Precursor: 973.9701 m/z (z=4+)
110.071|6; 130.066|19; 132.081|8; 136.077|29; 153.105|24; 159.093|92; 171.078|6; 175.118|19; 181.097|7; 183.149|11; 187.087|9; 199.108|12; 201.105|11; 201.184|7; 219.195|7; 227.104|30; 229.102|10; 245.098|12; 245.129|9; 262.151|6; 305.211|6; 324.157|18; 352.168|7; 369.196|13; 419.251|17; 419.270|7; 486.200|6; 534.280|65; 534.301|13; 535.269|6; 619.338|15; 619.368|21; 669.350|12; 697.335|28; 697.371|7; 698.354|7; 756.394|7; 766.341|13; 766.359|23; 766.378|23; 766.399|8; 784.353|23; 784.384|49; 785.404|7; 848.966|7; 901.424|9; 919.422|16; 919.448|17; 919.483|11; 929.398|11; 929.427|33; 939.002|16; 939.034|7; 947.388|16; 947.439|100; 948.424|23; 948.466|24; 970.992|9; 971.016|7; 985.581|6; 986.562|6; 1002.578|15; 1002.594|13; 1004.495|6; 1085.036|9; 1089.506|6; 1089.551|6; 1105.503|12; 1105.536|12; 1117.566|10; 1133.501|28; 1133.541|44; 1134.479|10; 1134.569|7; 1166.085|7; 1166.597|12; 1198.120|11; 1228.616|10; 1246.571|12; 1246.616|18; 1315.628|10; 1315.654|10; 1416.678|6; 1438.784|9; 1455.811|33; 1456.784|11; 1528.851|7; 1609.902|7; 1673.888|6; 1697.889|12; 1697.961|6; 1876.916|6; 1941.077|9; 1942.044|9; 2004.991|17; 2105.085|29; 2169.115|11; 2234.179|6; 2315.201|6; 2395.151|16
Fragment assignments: 136.08 is Imm-Y, 159.09 is Imm-W, 175.12 is y(1), 181.10 is TP-H2O internal, 199.11 is TP internal, 201.11 is PM-CO internal, 227.10 is PE internal, 229.10 is PM internal, 245.13 is y(2)-NH3, 262.15 is y(2), 305.21 is tag ion, 324.16 is PEP internal, 419.25 is b(1), 534.28 is b(2), 619.37 is y(5), 669.35 is a(3), 697.34 is b(3), 766.36 is b(4)-H2O, 784.38 is b(4), 919.45 is a(5), 929.43 is b(5)-H2O, 947.44 is b(5), 1002.58 is y(8), 1133.50 is b(6), 1228.62 is b(7)-H2O, 1246.62 is b(7), 1315.63 is b(8)-H2O, 1416.68 is b(9)-H2O, 1438.78 is y(13)-NH3, 1455.81 is y(13), 1673.89 is y(15), 2004.99 is y(18)
Leading candidate: [iTRAQ8plex]-NDYSYWLSTPEPMPM[Oxidation]SM[Oxidation]APIAGDNIRPFISR (prob. 0.40); [iTRAQ8plex]-NDYSYWLSTPEPM[Oxidation]PM[Oxidation]SMAPIAGDNIRPFISR (prob. 0.25); [iTRAQ8plex]-NDYSYWLSTPEPM[Oxidation]PMSM[Oxidation]APIAGDNIRPFISR (prob. 0.20)
Same sequence; the site is what is uncertain.
Protein match: Collagen IV NC1 domain-containing protein (COL4A1, A0ABI7WFR4); Residues: 1518-1548; Protein's organism: Felis catus; Neutral mass: 3891.851 Da

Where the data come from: Sample species: Felis catus. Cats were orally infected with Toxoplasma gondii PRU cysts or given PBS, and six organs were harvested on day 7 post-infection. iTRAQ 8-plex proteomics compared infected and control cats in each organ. For digestion, trypsin was used. Recorded on TripleTOF 5600.